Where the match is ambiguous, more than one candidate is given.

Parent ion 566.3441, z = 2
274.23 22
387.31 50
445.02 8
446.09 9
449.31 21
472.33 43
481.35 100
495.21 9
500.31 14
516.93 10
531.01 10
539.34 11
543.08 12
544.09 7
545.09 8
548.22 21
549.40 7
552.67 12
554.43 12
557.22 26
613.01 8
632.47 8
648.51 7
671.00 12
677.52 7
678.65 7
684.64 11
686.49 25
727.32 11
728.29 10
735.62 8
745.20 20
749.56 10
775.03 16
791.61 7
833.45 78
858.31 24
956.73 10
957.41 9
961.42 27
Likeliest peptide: VAQFDALIVR (99%)
Modifications: none; Error: +25.5 ppm; Explained intensity: 69%; Backbone bonds with an ion: 8 of 9; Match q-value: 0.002; Precursor neutral mass: 1130.674 Da
Ion assignments: y2 274.23, y3 387.31, b4 446.09, y8-18^2 472.33, y8^2 481.35, y4 500.31, y9^2 516.93, b5-18 543.08, y5-17 554.43, precursor-18^2 557.22, b6 632.47, y6 686.49, b7-18 727.32, b7 745.20, y7 833.45, b8 858.31, b9 957.41, y8 961.42

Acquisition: The sample material stems from Oryza sativa. Shotgun proteogenomics of undifferentiated cultured rice cells to build a proteome database that maps peptides to the rice genome and finds novel gene features. Tryptic digests were analysed unfractionated or after strong cation exchange or isoelectric focusing fractionation. Sample conditions: material: undifferentiated cultured cells; extract: tryptic digest; fraction: SCX fraction 5. Proteins were proteolysed with trypsin. These spectra were measured on LTQ Orbitrap. Fragment m/z values are accurate only to about 0.5.